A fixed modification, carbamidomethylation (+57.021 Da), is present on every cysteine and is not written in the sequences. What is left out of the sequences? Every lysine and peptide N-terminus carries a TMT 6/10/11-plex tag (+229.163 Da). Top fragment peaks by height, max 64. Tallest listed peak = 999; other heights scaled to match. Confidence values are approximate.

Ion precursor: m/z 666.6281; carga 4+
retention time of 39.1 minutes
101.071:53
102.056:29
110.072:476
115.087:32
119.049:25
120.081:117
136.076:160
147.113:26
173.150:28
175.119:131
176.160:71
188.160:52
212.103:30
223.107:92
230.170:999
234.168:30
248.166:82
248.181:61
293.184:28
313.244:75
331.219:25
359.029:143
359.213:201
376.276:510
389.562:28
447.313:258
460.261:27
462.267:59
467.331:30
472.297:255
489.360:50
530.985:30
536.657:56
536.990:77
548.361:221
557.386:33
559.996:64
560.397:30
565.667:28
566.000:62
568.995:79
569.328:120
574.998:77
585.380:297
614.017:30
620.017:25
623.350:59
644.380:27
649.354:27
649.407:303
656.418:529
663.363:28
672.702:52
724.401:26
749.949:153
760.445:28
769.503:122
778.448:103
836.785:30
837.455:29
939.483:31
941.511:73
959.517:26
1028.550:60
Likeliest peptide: ELIALQEDKHSYETTAK (confidence 0.99)
Modifications: only the fixed ones; Elemental formula: C110[13C]12H198N25[15N]3O37; Calculated monoisotopic mass: 2662.4786 Da; Share of listed intensity explained: 70%; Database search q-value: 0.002; Source protein: Sarcolemmal membrane-associated protein (Slmap, Q3URD3); Position in protein: 239-255; Species: Mus musculus; Neutral mass: 2662.483 Da; Order taken from the database: Q6-K9
Peak labels:
101.071:53 imm(Q)
102.056:29 imm(E)
110.072:476 imm(H)
115.087:32 ?
119.049:25 ?
120.081:117 ?
136.076:160 imm(Y)
147.113:26 ?
173.150:28 ?
175.119:131 ?
176.160:71 ?
188.160:52 ?
212.103:30 ?
223.107:92 ?
230.170:999 intact tag
234.168:30 ?
248.166:82 ?
248.181:61 ?
293.184:28 ?
313.244:75 ?
331.219:25 a1
359.029:143 ?
359.213:201 b1
376.276:510 y1
389.562:28 ?
447.313:258 y2
460.261:27 ?
462.267:59 ?
467.331:30 ?
472.297:255 b2
489.360:50 ?
530.985:30 ?
536.657:56 ?
536.990:77 ?
548.361:221 y3
557.386:33 a3
559.996:64 ?
560.397:30 ?
565.667:28 ?
566.000:62 ?
568.995:79 ?
569.328:120 ?
574.998:77 b11^3+
585.380:297 b3
614.017:30 ?
620.017:25 ?
623.350:59 ?
644.380:27 ?
649.354:27 ?
649.407:303 y4
656.418:529 b4
663.363:28 ?
672.702:52 ?
724.401:26 ?
749.949:153 b9^2+
760.445:28 y5-H2O
769.503:122 b5
778.448:103 y5
836.785:30 ?
837.455:29 ?
939.483:31 y12-NH3^2+
941.511:73 y6
959.517:26 ?
1028.550:60 y7

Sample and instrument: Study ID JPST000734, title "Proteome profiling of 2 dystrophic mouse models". The sample is from Mus musculus. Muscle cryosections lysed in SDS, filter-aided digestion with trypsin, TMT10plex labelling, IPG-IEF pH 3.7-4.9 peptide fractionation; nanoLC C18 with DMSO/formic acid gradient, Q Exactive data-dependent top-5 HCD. Sample details: strain: C57BL/6 background; material: tibialis anterior muscle; health: mixed: healthy and Duchenne muscular dystrophy models; multiplexed genotypes: wild type, mdx, mdx52 (3 mice each); fraction: IEF fraction 66. Proteins were digested with trypsin. Run on Q Exactive, fragmented with HCD.